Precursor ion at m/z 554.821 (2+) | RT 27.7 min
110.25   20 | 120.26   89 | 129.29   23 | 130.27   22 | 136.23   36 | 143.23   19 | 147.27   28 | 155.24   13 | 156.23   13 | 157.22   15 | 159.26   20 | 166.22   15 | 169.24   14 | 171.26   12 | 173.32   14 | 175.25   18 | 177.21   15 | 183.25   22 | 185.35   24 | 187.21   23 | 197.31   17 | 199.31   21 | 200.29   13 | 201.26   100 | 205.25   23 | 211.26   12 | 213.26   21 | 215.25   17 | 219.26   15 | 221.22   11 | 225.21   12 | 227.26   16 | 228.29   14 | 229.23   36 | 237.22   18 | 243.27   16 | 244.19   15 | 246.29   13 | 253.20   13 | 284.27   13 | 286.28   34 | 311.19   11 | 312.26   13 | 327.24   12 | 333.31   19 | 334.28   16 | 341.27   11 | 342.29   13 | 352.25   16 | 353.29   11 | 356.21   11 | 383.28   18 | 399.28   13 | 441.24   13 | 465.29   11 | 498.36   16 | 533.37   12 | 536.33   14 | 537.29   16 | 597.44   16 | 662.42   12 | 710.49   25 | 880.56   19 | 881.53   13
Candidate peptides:
1. DIGIIVDHVK [99%]
PTMs: none; Chemical formula: C50H85N13O15; Theoretical neutral mass: 1107.6288 Da; Share of listed intensity explained: 29%; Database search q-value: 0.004; Protein: C-1-tetrahydrofolate synthase, cytoplasmic (LOC550749, A0A7M7MGT3); Neutral mass: 1107.627 Da; Specificity: one end was not made by the enzyme; Stretches of unproven order: D1-I2
Fragment annotation: 110.25 [immonium H] | 147.27 [y1] | 201.26 [a2] | 211.26 [b2-H2O] | 229.23 [b2] | 246.29 [y2] | 286.28 [b3] | 383.28 [y3] | 399.28 [b4] | 498.36 [y4] | 597.44 [y5] | 710.49 [y6] | 880.56 [y8] | 881.53 [y8 M+1]

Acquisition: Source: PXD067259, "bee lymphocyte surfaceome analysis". Source species: Apis mellifera. Experimental condition: material: hemocytes; extract: cell-surface tryptic shaving peptides. Digestion: trypsin. Recorded with HCD fragmentation (instrument: Orbitrap Exploris 240). Low-resolution MS/MS; allow 0.5 m/z on fragment masses.